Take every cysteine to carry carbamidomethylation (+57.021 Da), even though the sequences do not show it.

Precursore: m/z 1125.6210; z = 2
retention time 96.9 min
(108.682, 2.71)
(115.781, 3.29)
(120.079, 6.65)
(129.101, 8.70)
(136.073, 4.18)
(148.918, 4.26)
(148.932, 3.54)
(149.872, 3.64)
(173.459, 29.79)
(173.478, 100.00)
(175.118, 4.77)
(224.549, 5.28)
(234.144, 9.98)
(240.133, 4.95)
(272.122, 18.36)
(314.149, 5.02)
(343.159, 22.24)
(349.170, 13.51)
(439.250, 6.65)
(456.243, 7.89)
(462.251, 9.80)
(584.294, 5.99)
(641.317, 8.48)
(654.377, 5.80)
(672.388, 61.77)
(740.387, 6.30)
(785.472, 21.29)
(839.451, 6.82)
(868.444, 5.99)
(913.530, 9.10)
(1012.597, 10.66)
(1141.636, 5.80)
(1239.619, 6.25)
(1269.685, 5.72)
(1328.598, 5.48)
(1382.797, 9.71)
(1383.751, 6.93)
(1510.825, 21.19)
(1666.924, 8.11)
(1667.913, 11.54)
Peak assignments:
234.144  y2
349.170  y3
462.251  y4
672.388  y6
785.472  y7
913.530  y8
1012.597  y9
1141.636  y10
1269.685  y11
1382.797  y12
1510.825  y14
1666.924  y16
272.122  b3
343.159  b4
456.243  b5
584.294  b6
641.317  b7
740.387  b8
868.444  b10
129.101  y1-H2O
654.377  y6-H2O
439.250  int. PIID
1667.913  y16 13C
Peptide: DGVALQGVGALQEVQLPIIDSK (99%)
Elemental formula: C99H168N26O33
Monoisotopic mass: 2249.2267 Da
Mass error: +0.3 ppm
Cleavages seen: 16 of 21
Protein: Prostasin (H4Q32_016927, A0ABQ8M7D0)

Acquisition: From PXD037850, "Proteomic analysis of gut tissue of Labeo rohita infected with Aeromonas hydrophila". The sample originates from Labeo rohita. Sample details: material: intestine tissue; treatment: vehicle (PBS injection); time: 48 hours post infection. Digest: trypsin. Instrument and fragmentation method: Orbitrap Fusion, HCD.